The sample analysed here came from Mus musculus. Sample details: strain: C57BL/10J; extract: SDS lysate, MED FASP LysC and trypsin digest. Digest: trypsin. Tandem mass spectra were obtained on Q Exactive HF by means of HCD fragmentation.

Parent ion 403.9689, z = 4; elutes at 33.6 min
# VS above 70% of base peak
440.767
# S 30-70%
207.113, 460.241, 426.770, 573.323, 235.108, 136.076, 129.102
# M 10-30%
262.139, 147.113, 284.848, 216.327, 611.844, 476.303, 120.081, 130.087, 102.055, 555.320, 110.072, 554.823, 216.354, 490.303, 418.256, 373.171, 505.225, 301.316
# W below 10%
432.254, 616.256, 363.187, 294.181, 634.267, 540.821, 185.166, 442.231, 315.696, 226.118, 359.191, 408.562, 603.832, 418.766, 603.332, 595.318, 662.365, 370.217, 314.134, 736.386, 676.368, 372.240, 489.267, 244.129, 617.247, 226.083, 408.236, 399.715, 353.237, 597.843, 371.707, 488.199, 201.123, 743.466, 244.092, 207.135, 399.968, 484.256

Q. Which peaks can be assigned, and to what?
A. imm. E (102.055) | imm. H (110.072) | imm. F (120.081) | y_1-H2O (129.102) | y_1-NH3 (130.087) | y_1 (147.113) | y_2-H2O (244.129) | y_2 (262.139) | b_7^3 (294.181) | b_5^2 (315.696) | b_9^3 (370.217) | b_6^2 (372.240) | y_3-H2O (373.171) | parent-NH3^4 (399.715) | parent-NH3^4 13C (399.968) | b_10^3 (408.236) | b_7-NH3^2 (432.254) | b_7^2 (440.767) | y_4-NH3 (488.199) | y_12^3 (489.267) | b_8^2 (490.303) | y_4 (505.225) | b_9^2 (554.823) | b_9^2 13C (555.320) | b_10-NH3^2 (603.332) | b_10-NH3^2 13C (603.832) | b_10^2 (611.844) | y_5-H2O (616.256) | y_5-NH3 (617.247) | y_5 (634.267) | b_11^2 (676.368) | b_6 (743.466)

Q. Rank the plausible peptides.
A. FGRIRLHVENEDK
Estimated confidence: secure, 99%

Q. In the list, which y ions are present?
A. y1, y2, y4, y5 and y12.

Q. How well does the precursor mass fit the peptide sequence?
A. Calculated m/z 403.9693 implies an error of -1.0 ppm.

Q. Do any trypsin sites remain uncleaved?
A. Yes, 2: after R3 and R5.